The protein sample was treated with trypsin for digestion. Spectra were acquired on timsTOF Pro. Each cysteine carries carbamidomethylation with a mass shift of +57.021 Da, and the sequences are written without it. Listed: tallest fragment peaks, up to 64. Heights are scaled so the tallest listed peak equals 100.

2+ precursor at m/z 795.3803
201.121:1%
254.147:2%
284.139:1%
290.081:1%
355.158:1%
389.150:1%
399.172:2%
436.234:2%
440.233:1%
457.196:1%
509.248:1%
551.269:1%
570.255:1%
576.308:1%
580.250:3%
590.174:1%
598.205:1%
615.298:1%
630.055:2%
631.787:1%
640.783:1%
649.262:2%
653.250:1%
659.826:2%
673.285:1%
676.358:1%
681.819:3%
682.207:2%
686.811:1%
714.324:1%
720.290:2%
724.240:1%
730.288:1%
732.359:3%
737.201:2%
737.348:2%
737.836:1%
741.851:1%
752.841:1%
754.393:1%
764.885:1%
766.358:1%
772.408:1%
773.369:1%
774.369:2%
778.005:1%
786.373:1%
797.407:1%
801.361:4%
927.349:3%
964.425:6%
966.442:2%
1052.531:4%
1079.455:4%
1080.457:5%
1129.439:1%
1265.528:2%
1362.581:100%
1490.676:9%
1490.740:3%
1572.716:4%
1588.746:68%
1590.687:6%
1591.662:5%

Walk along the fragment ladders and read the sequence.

Taking the precursor at m/z 795.3803 with its charge of 2+, we get a neutral mass of 1588.746 Da.

y series (read from the C-terminus; start 19.018, water plus a proton):
y? 436.234: +417.216 = an open gap
y? 551.269: +115.035 = D
y? 714.324: +163.055 = Y
y? 801.361: +87.037 = S
y? 964.425: +163.064 = Y
y? 1079.455: +115.030 = D
y? 1265.528: +186.073 = W
y? 1362.581: +97.053 = P
y? 1490.676: +128.095 = K
Delta (MH+ - last y): 99.08 = V

That gives VKPWDYSYD<417.216>; these steps do not settle the rest.

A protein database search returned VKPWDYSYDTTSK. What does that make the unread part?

417.216 = TTSK (calculated 417.222)
Its calculated mass is 1588.741 Da, and the precursor gives 1588.746.

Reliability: 99%
Matched peaks: {"y4": 436.234, "y5": 551.269, "y6": 714.324, "y7": 801.361, "y8": 964.425, "y9": 1079.455, "y10": 1265.528, "y11": 1362.581, "y12": 1490.676, "y11-17^2": 673.285, "precursor-18^2": 786.373, "int(PW)": 284.139, "int(PWDYS)": 649.262, "y9 13C": 1080.457}